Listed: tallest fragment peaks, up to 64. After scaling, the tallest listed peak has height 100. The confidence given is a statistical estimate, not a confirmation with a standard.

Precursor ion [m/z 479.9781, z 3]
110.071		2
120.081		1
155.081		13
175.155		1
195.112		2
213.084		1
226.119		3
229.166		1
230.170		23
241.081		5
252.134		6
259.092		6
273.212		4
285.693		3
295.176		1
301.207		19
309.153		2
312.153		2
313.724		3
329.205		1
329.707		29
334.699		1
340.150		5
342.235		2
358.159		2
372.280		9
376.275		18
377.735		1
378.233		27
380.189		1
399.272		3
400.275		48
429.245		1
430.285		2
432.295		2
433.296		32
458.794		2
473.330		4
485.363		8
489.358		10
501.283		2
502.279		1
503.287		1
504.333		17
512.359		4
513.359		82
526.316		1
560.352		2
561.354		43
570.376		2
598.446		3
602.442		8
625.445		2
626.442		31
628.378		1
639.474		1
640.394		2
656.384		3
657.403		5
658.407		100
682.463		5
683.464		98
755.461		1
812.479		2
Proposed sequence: (tmt)-AVLLGPPGAGK(tmt)
ID confidence: firm
Close rivals: nothing close
Mods: a TMT 6/10/11-plex tag on the N-terminus and a TMT 6/10/11-plex tag on K11 | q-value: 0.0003 | Source protein: Adenylate kinase 2, mitochondrial (AK2, A0A8V0Z310) | Location: 25-35 | Organism: Gallus gallus | Observed mass: 1436.912 Da
Identified fragments: 155.081 = int GP | 195.112 = int PP | 226.119 = int PGA | 230.170 = whole tag | 252.134 = int GPP | 273.212 = a1 | 301.207 = b1 | 309.153 = int GPPG | 329.707 = y5^2+ | 372.280 = a2 | 376.275 = y1 | 378.233 = y6^2+ | 380.189 = int PPGAG | 400.275 = b2 | 433.296 = y2 | 485.363 = a3 | 504.333 = y3 | 513.359 = b3 | 561.354 = y4 | 598.446 = a4 | 626.442 = b4 | 658.407 = y5 | 683.464 = b5 | 755.461 = y6 | 812.479 = y7

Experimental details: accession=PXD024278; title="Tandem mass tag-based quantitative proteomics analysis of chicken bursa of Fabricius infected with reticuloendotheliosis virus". Sample organism: Gallus gallus. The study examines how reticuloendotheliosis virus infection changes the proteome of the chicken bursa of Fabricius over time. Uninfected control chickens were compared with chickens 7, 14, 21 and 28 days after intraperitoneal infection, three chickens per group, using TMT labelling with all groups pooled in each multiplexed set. Bursa ground in liquid nitrogen, TCA/acetone precipitation, SDS lysis, trypsin digestion, TMT labelling and pooling, high-pH reversed-phase fractionation into 6 fractions; nanoLC (EASY-nLC 1000) Q Exactive Plus DDA. The sample: strain: specific-pathogen-free chicken; material: bursa of Fabricius; fraction: 5. The protein sample was treated with trypsin for digestion. These are HCD spectra acquired on Q Exactive Plus.